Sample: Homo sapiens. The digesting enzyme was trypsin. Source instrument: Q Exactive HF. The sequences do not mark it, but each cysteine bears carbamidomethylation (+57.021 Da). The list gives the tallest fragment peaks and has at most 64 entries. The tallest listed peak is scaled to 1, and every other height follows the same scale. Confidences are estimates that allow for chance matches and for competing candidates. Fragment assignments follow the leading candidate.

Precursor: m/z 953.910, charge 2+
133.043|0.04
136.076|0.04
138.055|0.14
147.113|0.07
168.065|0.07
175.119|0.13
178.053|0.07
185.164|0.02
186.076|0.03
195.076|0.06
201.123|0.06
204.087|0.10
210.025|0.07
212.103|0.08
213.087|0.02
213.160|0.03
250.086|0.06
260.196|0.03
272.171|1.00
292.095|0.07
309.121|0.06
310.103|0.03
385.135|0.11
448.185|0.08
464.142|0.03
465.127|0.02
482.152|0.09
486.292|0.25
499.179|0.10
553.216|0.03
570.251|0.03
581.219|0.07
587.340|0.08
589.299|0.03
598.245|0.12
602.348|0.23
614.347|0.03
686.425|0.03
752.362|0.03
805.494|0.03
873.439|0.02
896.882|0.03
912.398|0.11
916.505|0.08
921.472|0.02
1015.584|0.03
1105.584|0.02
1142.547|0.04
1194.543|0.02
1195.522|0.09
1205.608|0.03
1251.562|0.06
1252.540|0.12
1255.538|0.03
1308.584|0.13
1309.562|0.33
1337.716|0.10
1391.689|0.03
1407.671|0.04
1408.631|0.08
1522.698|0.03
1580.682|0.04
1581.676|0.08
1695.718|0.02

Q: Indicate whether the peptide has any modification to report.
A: Yes. The peptide carries the following: deamidation on N15.

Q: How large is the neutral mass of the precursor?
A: Result 1905.805 Da; calc: (m/z − 1.00728) × 2.

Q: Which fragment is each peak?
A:
  133.043 Imm-C(cam)
  136.076 Imm-Y
  175.119 y1
  195.076 b2-NH3
  212.103 b2
  213.087 internal PD
  272.171 y2
  309.121 b3-H2O
  310.103 b3-NH3
  385.135 internal PDGD
  482.152 b5-NH3
  499.179 b5
  570.251 a6
  581.219 b6-NH3
  589.299 y5
  598.245 b6
  752.362 y6
  896.882 y16²⁺
  912.398 y7
  1195.522 y9
  1252.540 y10
  1309.562 y11
  1408.631 y12
  1580.682 y14
  1695.718 y15

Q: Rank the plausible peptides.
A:
1. NPDGDVGGPWCYTTN(deam)PR (firm)

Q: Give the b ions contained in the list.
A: b2, b5 and b6.

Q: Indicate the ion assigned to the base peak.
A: Peak at m/z 272.171, assigned y2: the last 2 residues (PR), charge 1+.